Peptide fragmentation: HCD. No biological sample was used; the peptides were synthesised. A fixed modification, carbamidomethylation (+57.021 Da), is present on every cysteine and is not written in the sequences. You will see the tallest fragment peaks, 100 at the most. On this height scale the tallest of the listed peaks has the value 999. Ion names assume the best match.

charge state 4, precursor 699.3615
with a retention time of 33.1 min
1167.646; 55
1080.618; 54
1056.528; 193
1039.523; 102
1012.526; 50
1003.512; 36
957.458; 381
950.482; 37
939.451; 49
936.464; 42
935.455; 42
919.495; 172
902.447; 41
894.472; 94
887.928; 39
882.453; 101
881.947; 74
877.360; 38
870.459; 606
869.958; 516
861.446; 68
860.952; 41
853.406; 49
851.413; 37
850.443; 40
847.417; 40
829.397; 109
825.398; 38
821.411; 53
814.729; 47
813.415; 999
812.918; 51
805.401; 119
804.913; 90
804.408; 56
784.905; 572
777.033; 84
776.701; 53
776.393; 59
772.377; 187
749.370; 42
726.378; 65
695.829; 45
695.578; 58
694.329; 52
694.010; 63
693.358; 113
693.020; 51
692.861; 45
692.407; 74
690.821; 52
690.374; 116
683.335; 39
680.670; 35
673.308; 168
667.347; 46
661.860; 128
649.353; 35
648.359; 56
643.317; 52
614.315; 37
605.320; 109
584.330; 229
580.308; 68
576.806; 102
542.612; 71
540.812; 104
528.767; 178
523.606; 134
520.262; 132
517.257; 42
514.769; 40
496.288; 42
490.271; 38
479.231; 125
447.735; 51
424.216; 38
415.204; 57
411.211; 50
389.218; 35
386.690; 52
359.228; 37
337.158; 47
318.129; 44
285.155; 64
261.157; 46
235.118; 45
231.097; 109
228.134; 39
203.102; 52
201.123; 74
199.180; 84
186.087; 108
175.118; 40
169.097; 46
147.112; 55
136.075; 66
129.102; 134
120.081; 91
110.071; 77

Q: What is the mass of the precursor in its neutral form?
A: The m/z less the proton mass (1.00728), all multiplied by 4, is 2793.417 Da.

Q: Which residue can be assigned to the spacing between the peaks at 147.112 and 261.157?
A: The peaks are 114.045 apart, matching asparagine (N) with residue mass 114.043.

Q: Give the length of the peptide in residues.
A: Its length is 25 residues.

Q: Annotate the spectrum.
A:
mz,ion
110.071,H immonium
120.081,F immonium
129.102,y1-18
136.075,Y immonium
147.112,y1
186.087,GQ internal
201.123,SL internal
228.134,QV internal
235.118,b2
261.157,y2
285.155,QVG internal
337.158,b5^2+
386.690,b6^2+
415.204,b7^2+
479.231,b8^2+
523.606,y14^3+
528.767,b9^2+
542.612,y15^3+
580.308,y16^3+
649.353,y11^2+
673.308,b5
692.861,y12^2+
749.370,b14^2+
772.377,b6
776.393,y14-17^2+
784.905,y14^2+
804.408,y15-18^2+
804.913,y15-17^2+
813.415,y15^2+
829.397,b7
860.952,y16-18^2+
861.446,y16-17^2+
869.958,y16^2+
870.459,y16^2+ isotope
919.495,y17^2+
939.451,b8-18
957.458,b8
1003.512,y19-17^2+
1056.528,b9

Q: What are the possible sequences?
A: HPYFQVGQVLGPSSNHLESKQSLNK, very high

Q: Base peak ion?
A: m/z 813.415 is labelled y15^2+, which refers to the last 15 residues (GPSSNHLESKQSLNK), charge 2+.

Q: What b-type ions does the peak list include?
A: b2, b5, b6, b7, b8, b9 and b14.